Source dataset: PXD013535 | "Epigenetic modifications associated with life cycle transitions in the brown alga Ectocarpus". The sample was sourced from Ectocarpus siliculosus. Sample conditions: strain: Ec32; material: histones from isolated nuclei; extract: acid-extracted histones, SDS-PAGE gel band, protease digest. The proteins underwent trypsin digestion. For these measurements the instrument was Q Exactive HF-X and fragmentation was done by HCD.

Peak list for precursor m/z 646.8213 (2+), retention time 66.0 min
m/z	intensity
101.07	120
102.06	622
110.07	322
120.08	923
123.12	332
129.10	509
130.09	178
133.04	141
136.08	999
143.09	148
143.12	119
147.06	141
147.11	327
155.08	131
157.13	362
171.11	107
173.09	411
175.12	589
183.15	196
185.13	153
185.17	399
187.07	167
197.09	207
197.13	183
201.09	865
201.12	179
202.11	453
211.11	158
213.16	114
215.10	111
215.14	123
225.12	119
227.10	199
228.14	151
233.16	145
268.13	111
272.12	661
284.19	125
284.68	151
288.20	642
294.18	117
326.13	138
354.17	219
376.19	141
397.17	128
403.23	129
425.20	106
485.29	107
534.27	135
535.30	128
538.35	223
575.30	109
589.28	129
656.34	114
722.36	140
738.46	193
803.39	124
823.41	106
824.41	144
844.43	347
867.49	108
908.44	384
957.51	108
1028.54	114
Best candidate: AEAINM(+15.99)LMDLR
Confidence: confident
Molecular formula: C53H93N15O18S2
Calculated monoisotopic mass: 1291.6264 Da
Intensity explained: 31%
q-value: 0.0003
Organism: Ectocarpus siliculosus
Marked peaks:
101.07	120	unassigned
102.06	622	Imm-E
110.07	322	unassigned
120.08	923	unassigned
123.12	332	unassigned
129.10	509	unassigned
130.09	178	unassigned
133.04	141	unassigned
136.08	999	unassigned
143.09	148	unassigned
143.12	119	unassigned
147.06	141	unassigned
147.11	327	unassigned
155.08	131	unassigned
157.13	362	unassigned
171.11	107	unassigned
173.09	411	a2+
175.12	589	y1+
183.15	196	unassigned
185.13	153	unassigned
185.17	399	unassigned
187.07	167	unassigned
197.09	207	unassigned
197.13	183	unassigned
201.09	865	b2+
201.12	179	unassigned
202.11	453	unassigned
211.11	158	unassigned
213.16	114	unassigned
215.10	111	unassigned
215.14	123	unassigned
225.12	119	unassigned
227.10	199	unassigned
228.14	151	unassigned
233.16	145	unassigned
268.13	111	unassigned
272.12	661	b3+
284.19	125	unassigned
284.68	151	unassigned
288.20	642	y2+
294.18	117	unassigned
326.13	138	unassigned
354.17	219	unassigned
376.19	141	unassigned
397.17	128	unassigned
403.23	129	y3+
425.20	106	unassigned
485.29	107	unassigned
534.27	135	y4+
535.30	128	unassigned
538.35	223	unassigned
575.30	109	unassigned
589.28	129	unassigned
656.34	114	unassigned
722.36	140	unassigned
738.46	193	unassigned
803.39	124	unassigned
823.41	106	unassigned
824.41	144	unassigned
844.43	347	y7-CH4SO+
867.49	108	unassigned
908.44	384	y7+
957.51	108	y8-CH4SO+
1028.54	114	unassigned